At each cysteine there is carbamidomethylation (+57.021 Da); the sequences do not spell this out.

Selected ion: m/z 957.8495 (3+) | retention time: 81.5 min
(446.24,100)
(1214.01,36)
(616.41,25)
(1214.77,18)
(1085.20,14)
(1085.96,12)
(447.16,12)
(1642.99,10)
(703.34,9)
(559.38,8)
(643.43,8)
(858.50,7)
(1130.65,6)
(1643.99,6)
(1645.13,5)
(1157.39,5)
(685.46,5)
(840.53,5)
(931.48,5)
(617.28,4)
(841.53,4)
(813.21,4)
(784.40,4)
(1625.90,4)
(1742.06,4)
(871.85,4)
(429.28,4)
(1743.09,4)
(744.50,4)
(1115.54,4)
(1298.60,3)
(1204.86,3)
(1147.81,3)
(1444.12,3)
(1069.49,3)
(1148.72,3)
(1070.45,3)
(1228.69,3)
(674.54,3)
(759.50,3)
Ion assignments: 446.24 y4+; 559.38 y5+; 616.41 y6+; 703.34 y7+; 931.48 y9+; 1130.65 y11+; 643.43 b6+; 744.50 b7+; 858.50 b8+; 1115.54 b10+; 1642.99 b15+; 1742.06 b16+; 1085.20 b20++; 1157.39 b22++; 1214.01 b23++; 429.28 y4-NH3+; 685.46 y7-H2O+; 840.53 b8-H2O+; 1625.90 b15-NH3+; 1204.86 b23-H2O++; 447.16 y4+ 13C; 617.28 y6+ 13C; 1643.99 b15+ 13C; 1743.09 b16+ 13C
Candidates:
* ALFVLVTNPCDVLTVVAQDISGLPSSR [90%]
Calculated monoisotopic mass: 2870.5212 Da
Matched intensity: 78%
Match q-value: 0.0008
Stretches of unproven order: A1-V6, P9-C10, D11-V15, A17-Q18, D19-I20, P24-R27

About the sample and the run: Species of origin: Cutibacterium granulosum DSM 20700. Protease: trypsin. The peptide ions were fragmented by CID; the mass spectrometer was Orbitrap Fusion Lumos. Fragment masses are of low resolution, good to about 0.5 m/z.